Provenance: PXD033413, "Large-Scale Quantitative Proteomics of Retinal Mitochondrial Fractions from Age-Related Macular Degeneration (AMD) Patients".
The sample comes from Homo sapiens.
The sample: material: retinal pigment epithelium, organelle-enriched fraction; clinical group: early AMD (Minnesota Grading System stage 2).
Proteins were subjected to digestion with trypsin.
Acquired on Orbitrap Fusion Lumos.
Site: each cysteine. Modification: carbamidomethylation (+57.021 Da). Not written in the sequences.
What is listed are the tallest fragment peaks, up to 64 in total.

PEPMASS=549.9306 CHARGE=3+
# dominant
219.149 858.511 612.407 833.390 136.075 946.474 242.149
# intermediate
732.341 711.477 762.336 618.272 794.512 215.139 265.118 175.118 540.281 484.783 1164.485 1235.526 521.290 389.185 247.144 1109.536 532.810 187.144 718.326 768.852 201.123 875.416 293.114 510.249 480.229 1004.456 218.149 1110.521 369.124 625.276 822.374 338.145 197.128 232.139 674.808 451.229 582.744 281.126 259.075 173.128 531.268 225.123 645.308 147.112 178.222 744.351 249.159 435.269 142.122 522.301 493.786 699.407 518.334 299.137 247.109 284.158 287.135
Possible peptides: {"FVEYYLTSFHEGR": "99%"}
From protein: Oxysterol-binding protein-related protein 11 (OSBPL11, Q9BXB4); Protein's organism: Homo sapiens; Order not shown by the fragments: F1-V2, E3-Y4, F9-E11
Ion assignments: y1 = 175.118 | y2 = 232.139 | y5 = 645.308 | y6 = 732.341 | y7 = 833.390 | y8 = 946.474 | y9 = 1109.536 | b2 = 247.144 | y4-H2O = 480.229 | a2 = 219.149 | immonium Y = 136.075